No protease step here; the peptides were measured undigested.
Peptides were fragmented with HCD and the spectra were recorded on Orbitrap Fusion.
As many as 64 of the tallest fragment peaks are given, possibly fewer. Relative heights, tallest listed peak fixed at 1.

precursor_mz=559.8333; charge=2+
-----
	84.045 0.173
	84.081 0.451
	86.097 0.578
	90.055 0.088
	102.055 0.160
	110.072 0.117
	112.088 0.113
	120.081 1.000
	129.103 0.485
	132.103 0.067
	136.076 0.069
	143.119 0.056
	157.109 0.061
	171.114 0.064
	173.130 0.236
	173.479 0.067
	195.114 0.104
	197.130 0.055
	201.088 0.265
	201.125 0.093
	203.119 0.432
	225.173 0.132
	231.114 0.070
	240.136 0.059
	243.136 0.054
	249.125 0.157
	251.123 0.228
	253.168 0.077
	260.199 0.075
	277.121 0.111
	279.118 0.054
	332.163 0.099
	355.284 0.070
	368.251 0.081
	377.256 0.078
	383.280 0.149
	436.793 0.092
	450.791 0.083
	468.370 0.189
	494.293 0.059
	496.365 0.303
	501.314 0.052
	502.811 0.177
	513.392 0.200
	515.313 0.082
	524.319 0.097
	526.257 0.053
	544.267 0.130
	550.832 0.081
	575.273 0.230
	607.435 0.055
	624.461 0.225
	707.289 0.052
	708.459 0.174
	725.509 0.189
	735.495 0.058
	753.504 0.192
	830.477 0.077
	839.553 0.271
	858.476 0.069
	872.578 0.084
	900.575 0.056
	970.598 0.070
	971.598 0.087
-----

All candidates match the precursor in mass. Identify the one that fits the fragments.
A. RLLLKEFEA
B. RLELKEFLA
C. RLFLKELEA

Option A. Count of matched b and y ions: 9 for A, 2 for B and 4 for C.

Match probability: 99%
Ion assignments:
y1 +A	90.055
b3 +RLL	383.280
b4 +L	496.365
b5 +K	624.461
b6 +E	753.504
b6++	377.256
b7 +F	900.575
b7++	450.791
b8++ +E	515.313
y2-H2O	201.088
b2-NH3	253.168
b5-NH3	607.435
b6-H2O	735.495
b6-H2O++	368.251
a3	355.284
a4	468.370
a7	872.578
precursor-H2O++	550.832
immonium E-H2O	84.045
immonium K-NH3	84.081
immonium L/I	86.097
immonium E	102.055
immonium R-NH3	112.088
immonium F	120.081
Further peaks fit a co-eluting peptide: FMNIRPVKL, 2+, precursor 559.33. Ions: y1 132.103, y2 260.199, b2 279.118, y6 725.509, y7 839.553, b7 858.476, y8 970.598